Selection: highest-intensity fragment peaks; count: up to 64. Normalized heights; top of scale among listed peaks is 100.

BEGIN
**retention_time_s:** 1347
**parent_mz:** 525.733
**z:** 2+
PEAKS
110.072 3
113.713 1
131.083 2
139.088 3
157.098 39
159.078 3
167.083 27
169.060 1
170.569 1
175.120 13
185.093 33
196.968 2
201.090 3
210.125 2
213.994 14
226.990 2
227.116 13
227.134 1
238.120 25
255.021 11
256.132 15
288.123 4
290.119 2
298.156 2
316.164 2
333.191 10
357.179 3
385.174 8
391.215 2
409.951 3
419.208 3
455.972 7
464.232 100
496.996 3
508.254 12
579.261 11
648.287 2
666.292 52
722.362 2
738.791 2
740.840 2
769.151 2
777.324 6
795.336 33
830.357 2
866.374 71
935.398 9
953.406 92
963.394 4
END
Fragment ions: {"y_1 +R": 175.120, "y_3 +GT": 333.191, "y_4 +M": 464.232, "y_5 +D": 579.261, "y_6 +S": 666.292, "y_7 +E": 795.336, "y_8 +A": 866.374, "y_9 +S": 953.406, "b_2 +PS": 185.093, "b_3 +A": 256.132, "b_4 +E": 385.174, "y_3-NH3": 316.164, "y_6-H2O": 648.287, "y_7-H2O": 777.324, "y_9-H2O": 935.398, "b_2-H2O": 167.083, "b_3-H2O": 238.120, "a_2": 157.098, "a_4": 357.179, "int(SA-CO)": 131.083, "int(SA)": 159.078, "int(AE)": 201.090, "int(SAE)": 288.123, "int(MGT)": 290.119}
Proposed peptides:
  PSAESDMGTR	very high, 99%
Molecular formula: C40H67N13O18S
Backbone bonds with an ion: 8 of 9
From protein: Arf-GAP with SH3 domain, ANK repeat and PH domain-containing protein 3 (ASAP3, Q8TDY4)
Order not shown by the fragments: G8-T9

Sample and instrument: Sample origin: Homo sapiens. Digestion: trypsin. Fragmentation | HCD.